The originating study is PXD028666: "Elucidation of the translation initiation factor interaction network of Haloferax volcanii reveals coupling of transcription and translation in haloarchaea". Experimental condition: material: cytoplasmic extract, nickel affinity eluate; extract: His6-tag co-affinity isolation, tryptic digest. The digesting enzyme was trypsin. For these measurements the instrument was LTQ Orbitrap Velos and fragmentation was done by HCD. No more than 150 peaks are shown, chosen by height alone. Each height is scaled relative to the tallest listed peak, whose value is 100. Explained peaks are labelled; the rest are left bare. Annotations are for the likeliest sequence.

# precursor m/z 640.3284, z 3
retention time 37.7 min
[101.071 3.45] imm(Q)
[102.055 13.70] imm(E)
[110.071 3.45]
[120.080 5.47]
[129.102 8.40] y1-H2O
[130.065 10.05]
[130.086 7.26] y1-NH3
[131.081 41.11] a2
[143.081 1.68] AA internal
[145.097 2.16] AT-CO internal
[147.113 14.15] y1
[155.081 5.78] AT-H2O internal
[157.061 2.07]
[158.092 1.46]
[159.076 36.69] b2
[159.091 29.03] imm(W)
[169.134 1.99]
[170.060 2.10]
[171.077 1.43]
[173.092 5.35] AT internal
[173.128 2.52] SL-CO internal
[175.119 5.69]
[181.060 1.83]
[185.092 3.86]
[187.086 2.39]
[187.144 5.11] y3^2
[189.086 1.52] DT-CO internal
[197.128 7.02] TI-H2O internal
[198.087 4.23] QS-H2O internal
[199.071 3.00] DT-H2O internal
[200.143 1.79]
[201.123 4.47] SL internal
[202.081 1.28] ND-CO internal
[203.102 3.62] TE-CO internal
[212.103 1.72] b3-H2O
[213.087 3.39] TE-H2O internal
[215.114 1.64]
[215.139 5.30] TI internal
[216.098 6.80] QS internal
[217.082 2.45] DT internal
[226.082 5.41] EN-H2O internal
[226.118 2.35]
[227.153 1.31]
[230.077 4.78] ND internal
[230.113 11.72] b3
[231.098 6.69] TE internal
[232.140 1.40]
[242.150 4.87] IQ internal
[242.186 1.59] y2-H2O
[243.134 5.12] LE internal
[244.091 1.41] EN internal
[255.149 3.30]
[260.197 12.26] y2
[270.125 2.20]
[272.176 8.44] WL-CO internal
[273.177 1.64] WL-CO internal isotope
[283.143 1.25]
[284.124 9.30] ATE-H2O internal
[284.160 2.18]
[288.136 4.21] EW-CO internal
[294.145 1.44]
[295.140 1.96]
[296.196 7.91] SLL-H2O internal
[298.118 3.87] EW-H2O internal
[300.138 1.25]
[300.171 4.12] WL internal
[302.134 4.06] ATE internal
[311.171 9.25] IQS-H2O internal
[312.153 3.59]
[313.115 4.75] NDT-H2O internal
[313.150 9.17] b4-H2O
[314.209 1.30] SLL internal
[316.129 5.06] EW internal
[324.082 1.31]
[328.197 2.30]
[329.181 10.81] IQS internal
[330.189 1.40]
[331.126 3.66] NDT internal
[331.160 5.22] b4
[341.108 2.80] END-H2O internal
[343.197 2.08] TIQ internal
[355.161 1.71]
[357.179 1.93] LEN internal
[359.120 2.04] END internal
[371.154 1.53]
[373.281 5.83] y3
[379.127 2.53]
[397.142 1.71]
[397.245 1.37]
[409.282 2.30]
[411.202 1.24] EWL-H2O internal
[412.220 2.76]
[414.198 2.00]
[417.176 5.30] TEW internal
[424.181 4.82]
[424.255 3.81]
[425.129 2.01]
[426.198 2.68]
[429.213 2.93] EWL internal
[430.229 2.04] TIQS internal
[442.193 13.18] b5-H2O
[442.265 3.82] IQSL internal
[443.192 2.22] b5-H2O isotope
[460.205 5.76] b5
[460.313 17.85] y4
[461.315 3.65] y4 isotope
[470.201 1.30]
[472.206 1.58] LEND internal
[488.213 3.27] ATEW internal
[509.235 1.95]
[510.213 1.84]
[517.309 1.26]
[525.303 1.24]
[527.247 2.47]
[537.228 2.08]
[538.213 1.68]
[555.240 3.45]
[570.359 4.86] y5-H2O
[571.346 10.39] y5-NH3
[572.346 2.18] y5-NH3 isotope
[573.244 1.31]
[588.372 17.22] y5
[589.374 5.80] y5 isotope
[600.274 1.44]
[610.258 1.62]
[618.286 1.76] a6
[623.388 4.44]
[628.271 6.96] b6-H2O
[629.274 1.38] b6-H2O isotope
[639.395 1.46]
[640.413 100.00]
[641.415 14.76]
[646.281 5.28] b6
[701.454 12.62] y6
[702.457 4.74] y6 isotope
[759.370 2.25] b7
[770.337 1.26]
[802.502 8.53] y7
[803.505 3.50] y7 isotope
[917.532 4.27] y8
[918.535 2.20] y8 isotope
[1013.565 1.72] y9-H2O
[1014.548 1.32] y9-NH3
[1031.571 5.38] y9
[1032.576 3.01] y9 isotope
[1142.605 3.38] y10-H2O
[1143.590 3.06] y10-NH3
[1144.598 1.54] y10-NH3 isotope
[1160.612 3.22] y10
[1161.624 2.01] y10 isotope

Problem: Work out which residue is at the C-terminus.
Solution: K, that is, lysine.

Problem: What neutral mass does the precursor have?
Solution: Neutral mass = 3 × (m/z − 1.00728) = 1917.963 Da.

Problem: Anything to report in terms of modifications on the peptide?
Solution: No modifications to list.

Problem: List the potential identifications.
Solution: SAATEWLENDTIQSLLK
Confidence: 0.99
Not ruled out: none found